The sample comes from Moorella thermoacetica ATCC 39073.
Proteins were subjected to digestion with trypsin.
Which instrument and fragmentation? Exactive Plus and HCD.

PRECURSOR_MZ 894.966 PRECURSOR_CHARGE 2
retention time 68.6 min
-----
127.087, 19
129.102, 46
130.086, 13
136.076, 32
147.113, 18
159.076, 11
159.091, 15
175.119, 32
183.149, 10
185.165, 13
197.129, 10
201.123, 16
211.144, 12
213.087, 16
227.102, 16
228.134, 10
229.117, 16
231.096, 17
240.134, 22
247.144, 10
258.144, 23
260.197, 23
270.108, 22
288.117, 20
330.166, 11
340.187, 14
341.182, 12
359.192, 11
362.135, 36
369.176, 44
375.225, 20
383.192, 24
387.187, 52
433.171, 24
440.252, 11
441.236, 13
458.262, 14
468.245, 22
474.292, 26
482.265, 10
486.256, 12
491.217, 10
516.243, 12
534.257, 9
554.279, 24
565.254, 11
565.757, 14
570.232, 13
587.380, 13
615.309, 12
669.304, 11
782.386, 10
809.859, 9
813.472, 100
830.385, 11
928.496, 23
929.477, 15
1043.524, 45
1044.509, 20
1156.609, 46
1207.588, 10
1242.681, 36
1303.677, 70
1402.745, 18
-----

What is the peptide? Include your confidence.
VGTEVFLDDPEIVDLK, high

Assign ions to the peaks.
m/z 147.11: y_1
m/z 260.20: y_2
m/z 375.23: y_3
m/z 474.29: y_4
m/z 587.38: y_5
m/z 813.47: y_7
m/z 928.50: y_8
m/z 1043.52: y_9
m/z 1156.61: y_10
m/z 1303.68: y_11
m/z 1402.75: y_12
m/z 258.14: b_3
m/z 387.19: b_4
m/z 486.26: b_5
m/z 130.09: y_1-NH3
m/z 240.13: b_3-H2O
m/z 369.18: b_4-H2O
m/z 468.25: b_5-H2O
m/z 615.31: b_6-H2O
m/z 129.10: a_2
m/z 359.19: a_4
m/z 458.26: a_5
m/z 159.08: int. GT
m/z 201.12: int. EV-CO
m/z 213.09: int. DP
m/z 227.10: int. PE
m/z 229.12: int. EV
m/z 231.10: int. TE
m/z 247.14: int. VF
m/z 270.11: int. GTE-H2O
m/z 288.12: int. GTE
m/z 330.17: int. TEV
m/z 340.19: int. PEI
m/z 491.22: int. FLDD
m/z 554.28: int. PEIVD

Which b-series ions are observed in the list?
b3, b4 and b5.

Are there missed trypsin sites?
No site was missed.

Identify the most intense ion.
The peak at m/z 813.472 is the ion y_7, which here means the last 7 residues (PEIVDLK), charge 1+.

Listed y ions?
y1, y2, y3, y4, y5, y7, y8, y9, y10, y11 and y12.